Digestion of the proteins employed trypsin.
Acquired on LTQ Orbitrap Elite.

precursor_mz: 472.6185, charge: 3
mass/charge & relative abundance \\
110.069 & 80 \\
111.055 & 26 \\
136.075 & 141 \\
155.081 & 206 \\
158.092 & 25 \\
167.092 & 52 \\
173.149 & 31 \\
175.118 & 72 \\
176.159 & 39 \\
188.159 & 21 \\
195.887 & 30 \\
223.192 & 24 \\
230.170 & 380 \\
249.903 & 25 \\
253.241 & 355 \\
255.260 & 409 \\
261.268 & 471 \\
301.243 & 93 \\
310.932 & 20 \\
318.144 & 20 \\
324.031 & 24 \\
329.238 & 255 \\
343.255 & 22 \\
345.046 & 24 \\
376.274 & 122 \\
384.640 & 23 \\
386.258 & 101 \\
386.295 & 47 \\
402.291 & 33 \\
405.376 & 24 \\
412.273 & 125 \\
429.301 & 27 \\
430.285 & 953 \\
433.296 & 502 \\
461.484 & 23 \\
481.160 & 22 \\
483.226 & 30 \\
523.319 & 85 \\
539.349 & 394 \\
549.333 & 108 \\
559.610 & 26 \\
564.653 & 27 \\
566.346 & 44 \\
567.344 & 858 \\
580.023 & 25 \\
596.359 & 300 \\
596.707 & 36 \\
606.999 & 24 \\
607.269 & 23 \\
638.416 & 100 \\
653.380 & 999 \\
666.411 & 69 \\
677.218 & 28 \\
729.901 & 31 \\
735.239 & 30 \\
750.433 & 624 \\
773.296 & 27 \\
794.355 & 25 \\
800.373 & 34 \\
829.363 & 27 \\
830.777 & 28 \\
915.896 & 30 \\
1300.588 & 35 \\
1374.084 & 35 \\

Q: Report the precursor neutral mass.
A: It is 1414.834 Da, since (m/z − 1.00728) × 3 gives that value.

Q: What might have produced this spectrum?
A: [TMT6plex]-VTHVPGYGK[TMT6plex] [99%]

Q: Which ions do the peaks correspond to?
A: 376.27 (y1), 433.30 (y2), 596.36 (y3), 653.38 (y4), 750.43 (y5), 329.24 (b1), 430.29 (b2), 567.34 (b3), 666.41 (b4), 412.27 (b2-H2O), 549.33 (b3-H2O), 301.24 (a1), 402.29 (a2), 539.35 (a3), 638.42 (a4), 155.08 (int. PG), 318.14 (int. PGY), 110.07 (immonium H), 136.08 (immonium Y), 230.17 (cleaved tag)

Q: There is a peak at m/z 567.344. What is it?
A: The ion b3 accounts for m/z 567.344: the first 3 residues (VTH), charge 1+.